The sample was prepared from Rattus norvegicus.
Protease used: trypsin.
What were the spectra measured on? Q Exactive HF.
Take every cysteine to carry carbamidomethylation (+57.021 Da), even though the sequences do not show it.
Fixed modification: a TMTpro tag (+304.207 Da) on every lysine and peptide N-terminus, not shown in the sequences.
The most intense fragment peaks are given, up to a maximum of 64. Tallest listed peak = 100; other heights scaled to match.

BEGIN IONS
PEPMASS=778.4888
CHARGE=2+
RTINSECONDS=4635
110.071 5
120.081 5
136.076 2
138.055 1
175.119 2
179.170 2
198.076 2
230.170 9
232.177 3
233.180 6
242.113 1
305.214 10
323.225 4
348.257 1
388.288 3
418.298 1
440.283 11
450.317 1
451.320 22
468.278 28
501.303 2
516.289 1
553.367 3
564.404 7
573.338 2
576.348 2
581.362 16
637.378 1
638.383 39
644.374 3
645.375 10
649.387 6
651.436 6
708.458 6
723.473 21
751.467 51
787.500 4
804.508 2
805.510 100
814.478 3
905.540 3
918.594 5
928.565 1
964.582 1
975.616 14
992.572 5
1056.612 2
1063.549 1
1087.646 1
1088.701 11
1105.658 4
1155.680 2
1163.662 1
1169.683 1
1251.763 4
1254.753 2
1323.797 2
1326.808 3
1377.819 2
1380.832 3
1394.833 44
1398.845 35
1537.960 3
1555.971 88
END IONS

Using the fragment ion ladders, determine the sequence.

From precursor m/z 778.4888 and charge 2+, the neutral mass comes to 1554.963 Da.

The y ions, taken from the C-terminus, build up from water plus a proton (19.018):
y1 451.320: +432.302 = K(+304.21)
y2 564.404: +113.084 = L/I
y3 651.436: +87.032 = S
y4 708.458: +57.022 = G
y5 805.510: +97.052 = P
y6 918.594: +113.084 = L/I
y7 975.616: +57.022 = G
y8 1088.701: +113.085 = L/I
Subtract the last y ion from the whole peptide (MH+): 467.27 = Y with the terminal +304.21

With a proton (1.007) as the starting point, the b ladder from the N-terminus reads:
b1 468.278: +467.271 = Y with the terminal +304.21
b2 581.362: +113.084 = L/I
b3 638.383: +57.021 = G
b4 751.467: +113.084 = L/I
b6 905.540: +154.073 = a gap (could be G + P, in either order)
b7 992.572: +87.032 = S
b8 1105.658: +113.086 = L/I
From the final b ion to the full peptide (MH+, water subtracted): 432.30 = K(+304.21)

For the matched peptide, YLGLPGSLK, the calculated mass is 1554.963 Da. Caveat: nothing in these steps tells L from I.

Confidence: 99%
Annotated peaks: y5 at 805.51, precursor at 1555.97, b4 at 751.47, b3 at 638.38, b1 at 468.28, y1 at 451.32, a4 at 723.47, b2 at 581.36, y7 at 975.62, a1 at 440.28, y8 at 1088.70, cleaved tag at 305.21, y2 at 564.40, y3 at 651.44, y4 at 708.46, y6 at 918.59, b7 at 992.57, y5-H2O at 787.50, b8 at 1105.66, b6 at 905.54, a2 at 553.37, immonium Y at 136.08, b8-H2O at 1087.65, a7 at 964.58, int. PGS at 242.11